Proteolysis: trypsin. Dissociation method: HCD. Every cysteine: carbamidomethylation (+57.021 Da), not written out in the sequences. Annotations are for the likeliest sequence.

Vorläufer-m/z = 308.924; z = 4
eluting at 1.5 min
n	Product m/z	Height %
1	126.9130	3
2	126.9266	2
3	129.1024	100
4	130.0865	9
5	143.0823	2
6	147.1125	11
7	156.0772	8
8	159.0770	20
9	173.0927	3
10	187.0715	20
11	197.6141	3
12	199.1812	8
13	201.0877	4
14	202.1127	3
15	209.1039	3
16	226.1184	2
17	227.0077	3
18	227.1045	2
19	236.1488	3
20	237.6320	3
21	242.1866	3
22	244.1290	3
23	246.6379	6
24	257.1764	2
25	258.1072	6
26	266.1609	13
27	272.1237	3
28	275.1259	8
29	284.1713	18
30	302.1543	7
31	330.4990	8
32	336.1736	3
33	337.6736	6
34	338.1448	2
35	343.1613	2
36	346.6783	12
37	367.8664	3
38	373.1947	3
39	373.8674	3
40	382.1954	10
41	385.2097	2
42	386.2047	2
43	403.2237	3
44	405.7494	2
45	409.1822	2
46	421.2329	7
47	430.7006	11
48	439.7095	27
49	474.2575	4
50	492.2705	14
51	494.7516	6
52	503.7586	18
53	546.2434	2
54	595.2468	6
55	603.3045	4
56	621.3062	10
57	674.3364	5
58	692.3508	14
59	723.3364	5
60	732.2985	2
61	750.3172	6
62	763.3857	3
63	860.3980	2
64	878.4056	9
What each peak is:
- 147.1125: y1 +K
- 284.1713: y2 +H
- 421.2329: y3 +H
- 492.2705: y4 +A
- 246.6379: y4^2
- 621.3062: y5 +E
- 692.3508: y6 +A
- 346.6783: y6^2
- 763.3857: y7 +A
- 382.1954: y7^2
- 878.4056: y8 +D
- 439.7095: y8^2
- 503.7586: y9^2 +K
- 336.1736: y9^3
- 373.8674: y10^3 +L
- 129.1024: y1-18
- 130.0865: y1-17
- 266.1609: y2-18
- 474.2575: y4-18
- 603.3045: y5-18
- 302.1543: y5-18^2
- 674.3364: y6-18
- 337.6736: y6-18^2
- 373.1947: y7-18^2
- 860.3980: y8-18
- 430.7006: y8-18^2
- 494.7516: y9-18^2
- 199.1812: a2
- 143.0823: internal AA
- 159.0770: internal DA-28
- 173.0927: internal AE-28
- 187.0715: internal DA
- 201.0877: internal AE
- 209.1039: internal AH
- 242.1866: internal LK
- 244.1290: internal KD
- 258.1072: internal DAA
- 272.1237: internal AAE
- 275.1259: internal HH
- 338.1448: internal EAH
- 343.1613: internal AAEA
- 386.2047: internal KDAA
- 409.1822: internal AEAH
Peptide: LLKDAAEAHHK
Probability correct: 0.99
Modified residues: none | Formula: C54H89N17O16 | Share of listed intensity explained: 85% | Bonds covered: 10 of 10 | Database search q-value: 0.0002 | Measured neutral mass: 1231.667 Da | Stretches of unproven order: none